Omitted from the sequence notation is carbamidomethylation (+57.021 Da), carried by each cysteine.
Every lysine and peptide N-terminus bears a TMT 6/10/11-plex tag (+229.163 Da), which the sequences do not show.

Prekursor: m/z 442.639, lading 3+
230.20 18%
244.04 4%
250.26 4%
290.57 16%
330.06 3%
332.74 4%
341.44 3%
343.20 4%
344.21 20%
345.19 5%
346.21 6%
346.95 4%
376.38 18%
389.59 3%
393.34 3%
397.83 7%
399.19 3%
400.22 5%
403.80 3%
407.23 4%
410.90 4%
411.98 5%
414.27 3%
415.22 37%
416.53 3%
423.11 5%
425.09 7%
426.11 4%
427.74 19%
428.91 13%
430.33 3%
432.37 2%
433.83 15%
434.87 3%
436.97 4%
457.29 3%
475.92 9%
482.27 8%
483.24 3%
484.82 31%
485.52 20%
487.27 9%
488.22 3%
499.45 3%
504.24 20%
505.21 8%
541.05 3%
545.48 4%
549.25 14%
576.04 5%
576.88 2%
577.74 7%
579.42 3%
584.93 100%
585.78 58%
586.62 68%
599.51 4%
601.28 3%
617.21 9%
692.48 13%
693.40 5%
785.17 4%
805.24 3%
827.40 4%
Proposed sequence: LRPLLQK - 95%
Modified residues: only the fixed ones
Elemental formula: C56[13C]8H114N14[15N]2O13
Backbone bonds with an ion: 5 of 6
Precursor neutral mass: 1324.895 Da
Peak labels: b(1) 343.20 | y(1) 376.38 | b(6) 2+ 475.92 | y(2)-NH3 487.27 | y(2)-NH3 isotope 488.22 | y(2) 504.24 | y(2) isotope 505.21 | y(3) 617.21 | y(5) 827.40

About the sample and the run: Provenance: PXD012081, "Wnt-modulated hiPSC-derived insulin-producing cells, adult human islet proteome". Sample source (organism): Homo sapiens. Experimental condition: run type: fraction series; material: hiPSC-derived pancreatic endocrine cells and adult pancreatic islets (mixed in TMT pool); extract: basic pH reversed-phase peptide fraction. Enzyme: trypsin. Note that the data were acquired on Orbitrap Fusion with CID fragmentation. Fragment masses are of low resolution, good to about 0.5 m/z.